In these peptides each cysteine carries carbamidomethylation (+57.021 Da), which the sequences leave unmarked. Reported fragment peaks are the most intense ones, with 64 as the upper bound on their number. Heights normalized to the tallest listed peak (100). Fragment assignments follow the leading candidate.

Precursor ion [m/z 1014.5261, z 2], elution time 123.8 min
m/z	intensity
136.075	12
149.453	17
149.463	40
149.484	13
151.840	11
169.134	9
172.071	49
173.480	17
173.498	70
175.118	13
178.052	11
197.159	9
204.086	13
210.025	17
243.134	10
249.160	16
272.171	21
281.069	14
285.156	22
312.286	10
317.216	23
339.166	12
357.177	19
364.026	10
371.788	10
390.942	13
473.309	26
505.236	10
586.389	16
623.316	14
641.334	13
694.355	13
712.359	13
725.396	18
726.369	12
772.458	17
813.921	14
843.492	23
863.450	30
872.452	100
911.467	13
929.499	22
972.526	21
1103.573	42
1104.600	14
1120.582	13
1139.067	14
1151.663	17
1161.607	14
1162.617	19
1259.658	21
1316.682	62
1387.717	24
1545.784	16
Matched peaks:
| m/z | ion |
|---|---|
| 872.452 | y19++ |
| 1316.682 | y14 |
| 172.071 | b2 |
| 1103.573 | y11 |
| 863.450 | y19-H2O++ |
| 473.309 | y5 |
| 1387.717 | y15 |
| 317.216 | y3 |
| 843.492 | y9 |
| 285.156 | b3 |
| 972.526 | y10 |
| 1259.658 | y13 |
| 357.177 | int. PTGT |
| 772.458 | y8 |
| 1545.784 | y17 |
| 586.389 | y6 |
| 623.316 | b7-H2O |
| 694.355 | y15++ |
| 712.359 | b8 |
| 243.134 | int. EL |
Putative peptide: GNLPTGTAGGVMEAGELGVAVK
Confidence: 0.99
Elemental formula: C86H146N24O30S | Calculated mass: 2027.0357 Da | Mass error: +0.9 ppm | Intensity explained: 50% | Backbone bonds with an ion: 13 of 21 | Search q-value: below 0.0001 | Protein's organism: Mus musculus | Neutral mass: 2027.038 Da

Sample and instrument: The sample under study is from Mus musculus. Proteins were proteolysed with trypsin. The spectra come from Orbitrap Fusion Lumos, and fragmentation was by HCD.